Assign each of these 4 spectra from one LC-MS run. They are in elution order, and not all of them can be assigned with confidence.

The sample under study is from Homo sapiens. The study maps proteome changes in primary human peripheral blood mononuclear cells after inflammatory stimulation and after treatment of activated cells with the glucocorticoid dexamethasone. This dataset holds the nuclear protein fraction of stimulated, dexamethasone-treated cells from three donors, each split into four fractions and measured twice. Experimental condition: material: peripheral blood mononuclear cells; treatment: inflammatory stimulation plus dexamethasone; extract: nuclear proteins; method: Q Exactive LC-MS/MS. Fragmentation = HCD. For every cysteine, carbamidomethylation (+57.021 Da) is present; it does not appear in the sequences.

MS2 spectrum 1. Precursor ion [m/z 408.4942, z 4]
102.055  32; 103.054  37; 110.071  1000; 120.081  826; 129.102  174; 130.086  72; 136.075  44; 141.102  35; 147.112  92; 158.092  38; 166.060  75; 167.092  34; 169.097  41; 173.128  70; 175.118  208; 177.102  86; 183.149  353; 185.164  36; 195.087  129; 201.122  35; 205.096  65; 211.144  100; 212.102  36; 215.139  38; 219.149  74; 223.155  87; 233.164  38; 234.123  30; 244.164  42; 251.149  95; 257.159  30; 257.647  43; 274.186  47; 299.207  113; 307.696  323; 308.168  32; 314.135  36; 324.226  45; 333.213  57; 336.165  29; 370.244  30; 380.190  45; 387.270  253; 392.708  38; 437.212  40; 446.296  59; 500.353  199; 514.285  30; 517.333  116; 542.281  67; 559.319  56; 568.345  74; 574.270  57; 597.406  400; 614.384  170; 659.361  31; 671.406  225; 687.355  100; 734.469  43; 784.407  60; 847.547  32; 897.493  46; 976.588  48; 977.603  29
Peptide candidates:
  PIHGHIELHPLLVR - 99%
Modifications: none | Error: +0.6 ppm | From protein: Deoxynucleoside triphosphate triphosphohydrolase SAMHD1 (SAMHD1, Q9Y3Z3) | Taxon: Homo sapiens | Observed mass: 1629.948 Da
Fragment annotation: 110.071 -> imm H, 597.406 -> y5, 183.149 -> a2, 387.270 -> y3, 175.118 -> y1, 500.353 -> y4, 195.087 -> int. HG, 299.207 -> y5 2+, 211.144 -> b2, 251.149 -> int. IH, 223.155 -> int. IH-CO, 542.281 -> b5, 784.407 -> b7, 976.588 -> y8, 274.186 -> y2, 897.493 -> b8, 324.226 -> int. PLL, 380.190 -> int. HIE, 734.469 -> y6, 437.212 -> int. GHIE, 158.092 -> y1-NH3, 392.708 -> b7 2+, 167.092 -> int. HG-CO, 308.168 -> int. IHG, 847.547 -> y7, 102.055 -> imm E, 370.244 -> y3-NH3, 514.285 -> a5, 257.159 -> y2-NH3

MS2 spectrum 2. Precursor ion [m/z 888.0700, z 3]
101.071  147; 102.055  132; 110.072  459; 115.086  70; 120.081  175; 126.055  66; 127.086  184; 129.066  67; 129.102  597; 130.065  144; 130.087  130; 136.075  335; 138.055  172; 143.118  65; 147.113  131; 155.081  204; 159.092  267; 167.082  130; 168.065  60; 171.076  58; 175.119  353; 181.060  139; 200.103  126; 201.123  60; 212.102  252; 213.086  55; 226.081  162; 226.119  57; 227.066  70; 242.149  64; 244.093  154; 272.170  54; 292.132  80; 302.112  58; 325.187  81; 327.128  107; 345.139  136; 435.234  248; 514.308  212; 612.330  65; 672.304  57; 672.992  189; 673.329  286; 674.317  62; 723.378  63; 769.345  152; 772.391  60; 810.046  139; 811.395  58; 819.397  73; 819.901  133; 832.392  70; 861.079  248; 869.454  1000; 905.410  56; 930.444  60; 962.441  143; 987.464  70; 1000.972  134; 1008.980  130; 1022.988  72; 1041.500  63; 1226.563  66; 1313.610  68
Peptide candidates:
  QDTWDYTNPNLSGQGDPGSNPNKR at M+1 - 80%
  QDTWDYTN(+0.98)PNLSGQGDPGSNPNKR - 5%
Either deamidation, or the instrument picked a heavier isotope.
From protein: Heterogeneous nuclear ribonucleoprotein L (HNRNPL, P14866) | Taxon: Homo sapiens | Observed mass: 2661.188 Da (M+1 peak)
Fragment annotation (best match): 869.454 -> y8, 175.119 -> y1, 136.075 -> imm Y, 159.092 -> imm W, 435.234 -> y8 2+, 514.308 -> y4, 226.081 -> b2-H2O, 244.093 -> b2, 101.071 -> a1, 345.139 -> b3, 819.901 -> y16 2+ isotope, 327.128 -> b3-H2O, 325.187 -> int. PNL, 819.397 -> y16 2+, 227.066 -> b2-NH3, 1313.610 -> y13, 1226.563 -> y12, 1041.500 -> y10, 772.391 -> y7

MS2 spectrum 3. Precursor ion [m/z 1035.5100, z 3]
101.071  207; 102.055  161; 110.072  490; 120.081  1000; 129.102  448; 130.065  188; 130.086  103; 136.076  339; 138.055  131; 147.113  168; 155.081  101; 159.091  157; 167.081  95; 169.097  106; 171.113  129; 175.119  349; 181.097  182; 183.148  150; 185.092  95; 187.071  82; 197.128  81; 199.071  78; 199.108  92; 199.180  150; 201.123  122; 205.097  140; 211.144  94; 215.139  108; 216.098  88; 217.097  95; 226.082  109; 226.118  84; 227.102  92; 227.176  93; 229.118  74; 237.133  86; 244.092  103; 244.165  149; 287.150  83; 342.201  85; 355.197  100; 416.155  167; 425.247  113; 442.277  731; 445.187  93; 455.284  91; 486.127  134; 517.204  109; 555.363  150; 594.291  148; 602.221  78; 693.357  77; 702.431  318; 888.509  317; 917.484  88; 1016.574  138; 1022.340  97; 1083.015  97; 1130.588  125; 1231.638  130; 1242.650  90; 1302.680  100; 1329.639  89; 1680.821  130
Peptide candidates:
  FGGGNEGIVDELHVYNTATNQWFIPAVR - 90%
Modifications: none | Error: -2.3 ppm | From protein: Host cell factor 1 (HCFC1, P51610) | Taxon: Homo sapiens | Observed mass: 3103.508 Da
Fragment annotation: 120.081 -> imm F, 442.277 -> y4, 110.072 -> imm H, 175.119 -> y1, 136.076 -> imm Y, 702.431 -> y6, 888.509 -> y7, 101.071 -> imm Q, 416.155 -> b5-NH3, 102.055 -> imm E, 159.091 -> imm W, 183.148 -> int. IP-CO, 555.363 -> y5, 205.097 -> b2, 1016.574 -> y8, 1680.821 -> y14, 1231.638 -> y10, 171.113 -> int. GI, 1130.588 -> y9, 425.247 -> y4-NH3, 226.082 -> int. NE-H2O, 169.097 -> int. PA, 244.092 -> int. NE, 1302.680 -> y11, 211.144 -> int. IP, 216.098 -> int. NT, 237.133 -> int. HV, 187.071 -> int. EG, 602.221 -> b7-NH3, 693.357 -> y12-H2O 2+

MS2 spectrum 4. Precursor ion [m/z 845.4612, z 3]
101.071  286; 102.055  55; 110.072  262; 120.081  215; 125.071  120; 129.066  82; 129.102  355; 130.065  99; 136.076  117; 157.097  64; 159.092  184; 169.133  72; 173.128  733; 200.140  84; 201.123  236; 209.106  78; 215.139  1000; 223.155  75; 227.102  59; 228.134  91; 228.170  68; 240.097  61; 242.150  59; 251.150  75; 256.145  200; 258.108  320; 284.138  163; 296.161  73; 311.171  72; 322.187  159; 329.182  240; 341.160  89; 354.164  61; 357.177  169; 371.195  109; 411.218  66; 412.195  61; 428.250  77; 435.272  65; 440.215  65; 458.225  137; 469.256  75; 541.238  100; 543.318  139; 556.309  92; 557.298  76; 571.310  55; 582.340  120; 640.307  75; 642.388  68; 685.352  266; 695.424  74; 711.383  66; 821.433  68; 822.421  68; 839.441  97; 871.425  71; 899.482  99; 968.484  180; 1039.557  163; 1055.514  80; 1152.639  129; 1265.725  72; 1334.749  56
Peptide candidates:
  SLQELFLAHILSPWGAEVKAEPV - 99%
Modifications: none | Error: +1.5 ppm | From protein: Poly [ADP-ribose] polymerase 1 (PARP1, P09874) | Taxon: Homo sapiens | Observed mass: 2533.362 Da
Fragment annotation: 215.139 -> y2, 173.128 -> a2, 258.108 -> int. QE, 101.071 -> imm Q, 110.072 -> imm H, 329.182 -> b3, 201.123 -> b2, 120.081 -> imm F, 256.145 -> int. PW-CO, 159.092 -> imm W, 357.177 -> int. GAEV, 284.138 -> int. PW, 1039.557 -> b9, 322.187 -> int. LAH, 543.318 -> y5, 458.225 -> b4, 1152.639 -> b10, 371.195 -> int. LQE, 541.238 -> int. PWGAE, 899.482 -> y9, 341.160 -> int. PWG, 200.140 -> int. KA, 129.066 -> int. GA, 209.106 -> int. AH, 428.250 -> int. AEVK, 640.307 -> int. PWGAEV, 469.256 -> int. FLAH, 251.150 -> int. HI, 223.155 -> int. HI-CO, 1265.725 -> b11, 311.171 -> b3-H2O, 228.170 -> int. VK, 642.388 -> y6, 440.215 -> b4-H2O, 435.272 -> int. LAHI, 240.097 -> int. QE-H2O, 412.195 -> int. PWGA, 227.102 -> int. EP, 242.150 -> int. LQ, 1334.749 -> b12-H2O, 571.310 -> b5, 102.055 -> imm E